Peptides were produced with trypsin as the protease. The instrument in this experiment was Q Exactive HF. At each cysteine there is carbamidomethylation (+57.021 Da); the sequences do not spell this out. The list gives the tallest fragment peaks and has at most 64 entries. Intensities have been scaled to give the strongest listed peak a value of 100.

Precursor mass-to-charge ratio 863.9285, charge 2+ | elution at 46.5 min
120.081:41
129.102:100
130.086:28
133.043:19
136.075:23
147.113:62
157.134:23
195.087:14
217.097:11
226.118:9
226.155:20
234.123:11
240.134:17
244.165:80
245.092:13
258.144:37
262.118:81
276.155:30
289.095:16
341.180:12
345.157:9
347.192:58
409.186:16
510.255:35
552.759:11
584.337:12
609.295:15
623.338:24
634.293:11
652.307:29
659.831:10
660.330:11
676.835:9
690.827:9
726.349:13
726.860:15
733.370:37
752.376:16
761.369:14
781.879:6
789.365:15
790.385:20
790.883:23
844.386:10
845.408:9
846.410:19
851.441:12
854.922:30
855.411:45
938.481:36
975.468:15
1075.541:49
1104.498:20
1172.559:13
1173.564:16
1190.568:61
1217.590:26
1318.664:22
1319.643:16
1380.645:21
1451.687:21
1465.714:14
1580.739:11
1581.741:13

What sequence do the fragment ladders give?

Converting the precursor at m/z 863.9285 (2+) to neutral mass gives 1725.842 Da.

The y series is read from the C-terminus and starts from water plus a proton (19.018):
y1 147.113: +128.095 = K
y2 276.155: +129.042 = E
y3 347.192: +71.037 = A
y4 510.255: +163.063 = Y
y5 623.338: +113.083 = L/I
y6 752.376: +129.038 = E
y7 851.441: +99.065 = V
y8 938.481: +87.040 = S
y9 1075.541: +137.060 = H
y10 1190.568: +115.027 = D
y11 1318.664: +128.096 = K
y12 1465.714: +147.050 = F
Difference between MH+ and the last y ion: 261.14 = residues left unassigned

Reading the b ions from the N-terminus, with a proton (1.007) as the start:
b2 262.118: +261.111 = possibly F + N
b3 409.186: +147.068 = F
b5 652.307: +243.121 = possibly D + K, or R + S
b6 789.365: +137.058 = H
b8 975.468: +186.103 = possibly S + V
b9 1104.498: +129.030 = E
b10 1217.590: +113.092 = L/I
b11 1380.645: +163.055 = Y
b12 1451.687: +71.042 = A
b13 1580.739: +129.052 = E
Delta (MH+ - H2O - last b): 128.10 = K

Combined: {261.111}FKDHSVELYAEK. These steps give only the mass of each gap. I and L are not distinguished.

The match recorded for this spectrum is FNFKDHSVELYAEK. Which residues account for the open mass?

261.111 = FN (calculated 261.111)
Its calculated mass is 1725.836 Da, and the precursor gives 1725.842.

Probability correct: 0.99
Annotation: 129.102 is y_1-H2O, 262.118 is b_2, 147.113 is y_1, 1190.568 is y_10, 347.192 is y_3, 1075.541 is y_9, 855.411 is parent-NH3²⁺, 120.081 is F immonium, 733.370 is y_12²⁺, 258.144 is y_2-H2O, 938.481 is y_8, 510.255 is y_4, 276.155 is y_2, 854.922 is parent-H2O²⁺, 652.307 is b_5, 130.086 is y_1-NH3, 1217.590 is b_10, 623.338 is y_5, 790.883 is b_13²⁺, 136.075 is Y immonium, 1318.664 is y_11, 1380.645 is b_11, 1451.687 is b_12, 1104.498 is b_9, 790.385 is y_13²⁺, 752.376 is y_6, 409.186 is b_3, 1173.564 is y_10-H2O+i, 975.468 is b_8, 789.365 is b_6, 609.295 is b_10²⁺, 761.369 is a_6, 1465.714 is y_12, 1581.741 is b_13+i, 726.349 is b_12²⁺, 1172.559 is y_10-H2O, 245.092 is b_2-NH3, 851.441 is y_7, 552.759 is b_9²⁺, 634.293 is b_5-H2O, 660.330 is y_11²⁺+i, 234.123 is a_2, 1580.739 is b_13, 659.831 is y_11²⁺, 690.827 is b_11²⁺